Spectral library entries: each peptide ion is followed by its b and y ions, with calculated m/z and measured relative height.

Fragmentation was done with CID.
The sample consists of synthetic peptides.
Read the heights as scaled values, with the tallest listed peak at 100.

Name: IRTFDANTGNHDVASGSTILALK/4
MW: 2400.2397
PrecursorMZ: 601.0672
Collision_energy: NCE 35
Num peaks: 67
186.124 1 b3++
222.663 1 y4++
260.197 3 y2
270.192 2 b2
279.205 2 y5++
317.171 1 b5++
329.729 1 y6++
331.234 5 y3
352.690 2 b6++
371.240 1 b3
373.245 5 y7++
409.711 5 b7++
409.867 5 b11+++
437.914 2 y13+++
444.318 14 y4
445.271 9 y9++
448.209 4 b12+++
460.235 10 b8++
475.928 2 y14+++
481.232 10 b13+++
494.935 8 y15+++
504.911 9 b14+++
518.309 11 b4
528.618 14 y16+++
530.324 10 y11++
533.922 37 b15+++
552.929 17 b16+++
557.402 17 y5
566.632 11 y17+++
581.940 65 b17+++
587.838 100 y12++
590.311 25 y18+++
614.297 6 b11++
615.622 6 b18+++
628.653 6 y19+++
633.336 7 b5
653.317 5 b19+++
656.367 4 y13++
658.450 13 y6
671.810 11 b12++
677.676 2 y20+++
691.012 11 b20+++
704.373 5 b6
711.359 9 y21+++
713.388 9 y14++
721.345 28 b13++
741.899 29 y15++
745.482 11 y7
752.385 12 b22+++
756.863 36 b14++
763.393 7 y22+++
792.423 11 y16++
800.379 16 b15++
802.503 19 y8
818.416 6 b7
828.890 11 b16++
849.444 3 y17++
872.406 9 b17++
889.535 7 y9
919.463 1 b8
922.930 1 b18++
942.477 7 y19++
960.572 2 y10
976.485 1 b9
979.472 3 b19++
1090.528 1 b10
1425.770 1 y14

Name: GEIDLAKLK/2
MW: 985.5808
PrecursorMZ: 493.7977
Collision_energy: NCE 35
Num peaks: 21
147.113 2 y1
187.071 18 b2
230.168 1 y4++
260.197 7 y2
286.710 2 y5++
300.155 9 b3
344.224 1 y6++
364.203 1 b7++
388.292 11 y3
400.766 100 y7++
415.182 13 b4
420.745 1 b8++
459.329 34 y4
465.287 5 y8++
528.266 6 b5
572.413 33 y5
599.304 7 b6
687.440 67 y6
727.398 3 b7
800.524 35 y7
840.483 14 b8

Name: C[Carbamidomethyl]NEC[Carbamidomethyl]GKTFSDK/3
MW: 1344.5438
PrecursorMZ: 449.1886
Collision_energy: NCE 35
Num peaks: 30
147.113 17 y1
175.090 5 y3++
248.624 4 y4++
262.140 6 y2
275.081 27 b2
299.148 15 y5++
349.172 41 y3
363.195 9 y6++
375.139 8 b6++
391.706 41 y7++
404.123 23 b3
425.663 23 b7++
471.721 100 y8++
496.240 50 y4
499.197 5 b8++
536.242 87 y9++
542.713 7 b9++
564.154 9 b4
593.264 73 y10++
597.288 67 y5
600.226 65 b10++
621.176 12 b5
725.383 1 y6
749.271 9 b6
782.404 3 y7
850.318 2 b7
942.435 1 y8
997.387 1 b8
1071.478 1 y9
1084.419 1 b9

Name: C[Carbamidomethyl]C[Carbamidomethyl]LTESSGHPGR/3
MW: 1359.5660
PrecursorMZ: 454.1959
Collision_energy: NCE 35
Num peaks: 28
165.100 1 y3++
175.119 6 y1
232.140 2 y2
233.630 3 y4++
262.140 6 y5++
305.656 8 y6++
321.069 21 b2
329.193 45 y3
349.172 31 y7++
413.694 24 y8++
434.153 33 b3
464.218 38 y9++
466.252 7 y4
516.697 14 b9++
520.760 100 y10++
523.274 12 y5
535.200 6 b4
565.224 6 b10++
593.734 6 b11++
600.775 20 y11++
610.306 9 y6
664.243 7 b5
697.338 8 y7
751.275 2 b6
826.380 3 y8
838.307 1 b7
895.328 1 b8
927.428 1 y9

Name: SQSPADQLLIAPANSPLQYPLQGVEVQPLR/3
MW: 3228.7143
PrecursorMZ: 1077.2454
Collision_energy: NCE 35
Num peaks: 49
371.216 1 y6++
385.256 3 y3
400.183 1 b4
420.751 1 y7++
449.261 1 y8++
471.220 1 b5
513.291 6 y9++
513.314 6 y4
586.247 1 b6
612.383 2 y5
618.359 2 y11++
699.891 3 y12++
714.305 1 b7
741.425 5 y6
820.462 1 y14++
827.389 3 b8
840.494 4 y7
897.515 8 y8
912.504 6 y16++
940.473 6 b9
969.526 5 y17++
1005.044 4 y18++
1025.574 4 y9
1053.557 100 b10
1053.571 100 y19++
1089.089 36 y20++
1124.595 19 b11
1138.658 1 y10
1145.631 8 y21++
1202.173 3 y22++
1221.647 1 b12
1235.711 16 y11
1258.715 1 y23++
1292.684 3 b13
1322.745 2 y24++
1398.774 6 y12
1406.727 2 b14
1464.303 1 y27++
1493.759 2 b15
1526.833 1 y13
1571.848 1 y29++
1590.812 1 b16
1639.917 1 y14
1703.896 1 b17
1736.969 2 y15
1824.001 1 y16
1831.955 1 b18
1938.044 1 y17
1995.018 1 b19